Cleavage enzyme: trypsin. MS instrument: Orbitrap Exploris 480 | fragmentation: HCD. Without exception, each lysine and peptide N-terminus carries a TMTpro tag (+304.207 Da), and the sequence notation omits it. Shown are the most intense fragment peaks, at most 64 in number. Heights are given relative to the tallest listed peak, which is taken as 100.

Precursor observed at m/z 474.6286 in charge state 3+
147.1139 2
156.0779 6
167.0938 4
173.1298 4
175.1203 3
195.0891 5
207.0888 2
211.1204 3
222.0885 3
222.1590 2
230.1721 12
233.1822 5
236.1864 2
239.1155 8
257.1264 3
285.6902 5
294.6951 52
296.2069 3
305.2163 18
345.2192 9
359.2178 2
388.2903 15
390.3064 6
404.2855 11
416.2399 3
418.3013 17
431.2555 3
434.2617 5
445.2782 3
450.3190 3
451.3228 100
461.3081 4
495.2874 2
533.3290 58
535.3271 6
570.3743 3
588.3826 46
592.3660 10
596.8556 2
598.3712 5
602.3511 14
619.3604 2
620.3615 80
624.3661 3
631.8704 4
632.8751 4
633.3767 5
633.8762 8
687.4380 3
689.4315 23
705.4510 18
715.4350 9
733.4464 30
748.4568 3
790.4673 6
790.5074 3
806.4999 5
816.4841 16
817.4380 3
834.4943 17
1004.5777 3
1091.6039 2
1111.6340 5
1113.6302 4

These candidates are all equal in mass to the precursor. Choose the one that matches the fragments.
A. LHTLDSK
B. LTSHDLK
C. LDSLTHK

C
Counting the matched b and y ions gives 4 for A, 4 for B and 12 for C.

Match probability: 0.99
Annotated peaks: 211.12 (internal TH-CO), 239.12 (internal TH), 294.70 (y2 2+), 305.22 (intact tag), 345.22 (y3 2+), 390.31 (a1), 418.30 (b1), 445.28 (y5 2+), 451.32 (y1), 533.33 (b2), 570.37 (y2-H2O), 588.38 (y2), 592.37 (a3), 602.35 (b3-H2O), 620.36 (b3), 689.43 (y3), 705.45 (a4), 715.44 (b4-H2O), 733.45 (b4), 806.50 (a5), 816.48 (b5-H2O), 834.49 (b5), 1004.58 (y6)